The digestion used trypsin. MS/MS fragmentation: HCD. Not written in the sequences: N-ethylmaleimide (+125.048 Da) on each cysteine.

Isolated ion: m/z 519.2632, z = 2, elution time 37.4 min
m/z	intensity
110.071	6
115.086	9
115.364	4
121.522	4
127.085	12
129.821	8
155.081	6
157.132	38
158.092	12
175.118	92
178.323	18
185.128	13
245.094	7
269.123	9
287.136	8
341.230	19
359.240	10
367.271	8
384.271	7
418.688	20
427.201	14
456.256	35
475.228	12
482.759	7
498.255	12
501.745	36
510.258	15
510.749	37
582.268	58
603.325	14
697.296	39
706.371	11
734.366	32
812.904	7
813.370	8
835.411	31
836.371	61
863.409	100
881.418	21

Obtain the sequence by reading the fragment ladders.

Taking the precursor at m/z 519.2632 with its charge of 2+, we get a neutral mass of 1036.512 Da.

Take water plus a proton (19.018) as the start and read the y series from the C-terminus:
y1 175.118: +156.100 = R
y 582.268: +407.150 = a gap that this step does not resolve
y 697.296: +115.028 = D
From the final y ion to the full peptide (MH+): 340.22 = a gap that this step does not resolve

b ions: N-terminus first, starting mass one proton (1.007):
b2 185.128: +184.121 = maybe A + L/I; order not shown
b3 341.230: +156.102 = R
b4 456.256: +115.026 = D
b5 603.325: +147.069 = F
b6 734.366: +131.041 = M
b7 863.409: +129.043 = E
Beyond the last b ion, up to the whole peptide (MH+, less water): 156.10 = R

What the steps support is [gap 184.121]RDFMER; they leave the rest open.

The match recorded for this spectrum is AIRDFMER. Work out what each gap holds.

- AI: calculated 184.121, observed 184.121
Peptide mass: 1036.512 Da (calculated).

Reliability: firm, 99%
Ion assignments:
- a2, 157.132
- y1-NH3, 158.092
- y1, 175.118
- b2, 185.128
- y2-NH3, 287.136
- b3, 341.230
- y6-NH3 2+, 418.688
- y6 2+, 427.201
- b4, 456.256
- y7-NH3 2+, 475.228
- precursor-H2O 2+, 510.258
- precursor-NH3 2+, 510.749
- y4, 582.268
- b5, 603.325
- y5, 697.296
- a6, 706.371
- b6, 734.366
- a7, 835.411
- y6-NH3, 836.371
- b7, 863.409